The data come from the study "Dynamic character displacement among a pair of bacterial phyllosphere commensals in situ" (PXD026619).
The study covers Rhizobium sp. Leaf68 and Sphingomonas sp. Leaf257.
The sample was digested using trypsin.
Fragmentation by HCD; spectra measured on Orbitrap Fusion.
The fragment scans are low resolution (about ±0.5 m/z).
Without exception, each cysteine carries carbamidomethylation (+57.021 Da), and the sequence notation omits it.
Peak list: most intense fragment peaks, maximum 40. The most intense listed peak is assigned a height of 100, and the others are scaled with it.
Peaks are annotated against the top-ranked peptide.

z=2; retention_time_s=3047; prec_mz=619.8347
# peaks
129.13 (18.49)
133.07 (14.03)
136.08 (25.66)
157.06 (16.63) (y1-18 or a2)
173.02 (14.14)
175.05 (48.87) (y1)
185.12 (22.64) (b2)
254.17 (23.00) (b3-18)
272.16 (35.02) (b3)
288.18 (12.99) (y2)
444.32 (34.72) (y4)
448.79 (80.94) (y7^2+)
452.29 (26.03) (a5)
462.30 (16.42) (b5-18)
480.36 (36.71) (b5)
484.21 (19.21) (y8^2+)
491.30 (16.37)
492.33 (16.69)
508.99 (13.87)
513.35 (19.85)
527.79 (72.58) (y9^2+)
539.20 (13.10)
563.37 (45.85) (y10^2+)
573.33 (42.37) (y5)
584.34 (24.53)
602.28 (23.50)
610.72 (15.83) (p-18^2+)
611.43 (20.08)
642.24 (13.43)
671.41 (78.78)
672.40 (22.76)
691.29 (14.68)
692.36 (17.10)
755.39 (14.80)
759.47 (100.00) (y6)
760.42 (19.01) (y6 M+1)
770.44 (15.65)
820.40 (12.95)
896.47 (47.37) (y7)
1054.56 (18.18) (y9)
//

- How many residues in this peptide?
  It contains 11 residues.

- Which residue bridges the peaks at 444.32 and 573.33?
  Measured gap 129.01 versus residue mass 129.04: a match to glutamate (E).

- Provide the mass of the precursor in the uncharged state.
  1237.655 Da, where the mass equals 2 times (m/z − 1.00728).

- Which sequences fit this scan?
  LASAHWEGVLR [0.99]

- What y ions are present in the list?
  y1, y2, y4, y5, y6, y7, y8, y9 and y10.

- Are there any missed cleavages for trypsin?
  Zero.

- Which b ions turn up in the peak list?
  b2, b3 and b5.